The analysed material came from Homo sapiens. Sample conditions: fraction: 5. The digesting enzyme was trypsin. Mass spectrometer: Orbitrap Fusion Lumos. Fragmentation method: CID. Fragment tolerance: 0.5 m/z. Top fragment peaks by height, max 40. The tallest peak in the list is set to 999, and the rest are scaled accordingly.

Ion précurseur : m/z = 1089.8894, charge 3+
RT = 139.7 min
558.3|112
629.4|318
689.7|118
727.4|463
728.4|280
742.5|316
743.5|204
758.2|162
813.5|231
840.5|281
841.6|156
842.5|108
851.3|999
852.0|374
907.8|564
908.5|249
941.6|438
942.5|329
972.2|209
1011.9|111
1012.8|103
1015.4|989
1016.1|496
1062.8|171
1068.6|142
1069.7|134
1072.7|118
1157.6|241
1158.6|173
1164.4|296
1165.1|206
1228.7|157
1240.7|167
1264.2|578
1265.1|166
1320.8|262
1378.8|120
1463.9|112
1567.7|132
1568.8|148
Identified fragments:
b4: 558.3
b5: 629.4
y6: 727.4
y6 iso1: 728.4
b6: 742.5
y13++: 758.2
b7: 813.5
y7: 840.5
y7 iso1: 841.6
y15++: 851.3
y16++: 907.8
b8: 941.6
b8 iso1: 942.5
y18++: 1015.4
y9: 1068.6
y20++: 1164.4
b13: 1567.7
b13 iso1: 1568.8
Peptide call: (tmt)-LGGTALAQC(triox)FSQLGEHPPDLDLPENLVR (confidence 0.35) or something else (confidence 0.65)